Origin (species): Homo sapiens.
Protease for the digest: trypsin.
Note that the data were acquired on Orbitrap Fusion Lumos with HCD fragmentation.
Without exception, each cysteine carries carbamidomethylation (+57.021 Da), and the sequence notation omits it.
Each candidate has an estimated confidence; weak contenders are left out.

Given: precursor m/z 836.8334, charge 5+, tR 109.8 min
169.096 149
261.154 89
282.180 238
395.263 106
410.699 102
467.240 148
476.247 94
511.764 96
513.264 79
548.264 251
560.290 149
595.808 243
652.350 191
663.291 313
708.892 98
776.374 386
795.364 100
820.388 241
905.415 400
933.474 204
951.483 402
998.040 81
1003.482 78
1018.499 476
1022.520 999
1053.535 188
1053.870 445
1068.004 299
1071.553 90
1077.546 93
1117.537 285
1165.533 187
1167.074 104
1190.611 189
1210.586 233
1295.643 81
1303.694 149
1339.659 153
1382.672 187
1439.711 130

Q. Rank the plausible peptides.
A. AVDHINSTIAPALISSGLSVVEQEKLDNLM[+15.9949]LELDGTENK, probability 0.99

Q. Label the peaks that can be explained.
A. 169.096: AP internal; 261.154: y2; 282.180: IAP internal; 395.263: PALI internal; 410.699: b8-H2O++; 467.240: b9-H2O++; 476.247: b9++; 511.764: b10++; 548.264: y5; 560.290: b11++; 595.808: b12++; 652.350: b13++; 663.291: y6; 708.892: b14++; 776.374: y7; 820.388: b8-H2O; 905.415: y8; 933.474: b9-H2O; 951.483: b9; 1003.482: y17++; 1018.499: y9; 1022.520: b10; 1053.535: y29+++; 1053.870: y29+++ isotope; 1068.004: y18++; 1117.537: y19++; 1165.533: y10; 1167.074: y20++; 1190.611: b12; 1210.586: y21++; 1295.643: y23++; 1303.694: b13; 1382.672: y25++

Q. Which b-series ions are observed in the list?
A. b9, b10, b11, b12, b13 and b14.

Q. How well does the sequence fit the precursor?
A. The theoretical m/z is 836.8324, which gives an error of +1.2 ppm.

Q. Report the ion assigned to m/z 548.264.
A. At m/z 548.264 the ion is y5, which denotes the last 5 residues (GTENK), charge 1+.